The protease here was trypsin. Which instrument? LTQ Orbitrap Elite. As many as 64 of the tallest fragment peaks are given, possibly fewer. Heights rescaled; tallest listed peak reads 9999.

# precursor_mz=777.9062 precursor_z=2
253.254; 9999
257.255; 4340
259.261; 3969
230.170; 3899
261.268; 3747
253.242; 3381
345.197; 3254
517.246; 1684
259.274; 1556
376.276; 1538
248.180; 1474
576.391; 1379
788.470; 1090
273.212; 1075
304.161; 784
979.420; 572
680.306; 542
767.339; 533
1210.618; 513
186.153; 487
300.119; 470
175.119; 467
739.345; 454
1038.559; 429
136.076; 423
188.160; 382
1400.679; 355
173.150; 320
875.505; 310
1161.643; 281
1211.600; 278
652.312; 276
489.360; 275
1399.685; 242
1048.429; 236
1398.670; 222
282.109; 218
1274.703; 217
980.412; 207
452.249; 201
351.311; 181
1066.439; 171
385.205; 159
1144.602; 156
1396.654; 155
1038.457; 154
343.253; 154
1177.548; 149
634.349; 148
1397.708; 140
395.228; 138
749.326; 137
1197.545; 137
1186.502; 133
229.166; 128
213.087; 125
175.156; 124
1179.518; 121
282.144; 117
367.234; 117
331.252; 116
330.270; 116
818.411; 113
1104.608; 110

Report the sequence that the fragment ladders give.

Precursor at m/z 777.9062 and 2+, hence neutral mass 1553.798 Da.

With water plus a proton (19.018) as the starting point, the y ladder from the C-terminus reads:
y1 376.276: +357.258 = K(+229.16)
y2 489.360: +113.084 = L/I
y3 576.391: +87.031 = S
y5 788.470: +212.079 = a gap consistent with D + P
y6 875.505: +87.035 = S
y7 1038.559: +163.054 = Y
y9 1210.618: +172.059 = a gap consistent with D + G
Whole peptide (MH+) minus the last y ion: 344.19 = possibly D, after taking off the terminal +229.16

Reading from the N-terminal end, the b series starts at a proton (1.007):
b1 345.197: +344.190 = possibly D, after taking off the terminal +229.16
b3 517.246: +172.049 = a gap consistent with D + G
b4 680.306: +163.060 = Y
b5 767.339: +87.033 = S
b7 979.420: +212.081 = a gap consistent with D + P
b8 1066.439: +87.019 = S
MH+ - H2O - last b ion: 470.36 = a gap consistent with K(+229.16) + L/I

Result: [gap 344.190][gap 172.049]YS[gap 212.081]SLK[TMT6plex], incomplete where a mass is shown. Each L may be isoleucine.

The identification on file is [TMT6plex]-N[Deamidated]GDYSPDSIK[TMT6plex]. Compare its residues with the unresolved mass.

344.190 Da is [TMT6plex]-N[Deamidated], whose residues add up to 344.190.
172.049 Da is GD, whose residues add up to 172.048.
212.081 Da is PD, whose residues add up to 212.080.
Peptide mass: 1553.798 Da (calculated).

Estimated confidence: confident
Matched peaks: y1 at 376.276, y2 at 489.360, y3 at 576.391, y5 at 788.470, y6 at 875.505, y7 at 1038.559, y9 at 1210.618, b1 at 345.197, b3 at 517.246, b4 at 680.306, b5 at 767.339, b7 at 979.420, b8 at 1066.439, b5-H2O at 749.326, a4 at 652.312, a5 at 739.345, a8 at 1038.457, internal SPD-H2O at 282.109, internal SPD at 300.119, imm(Y) at 136.076, whole tag at 230.170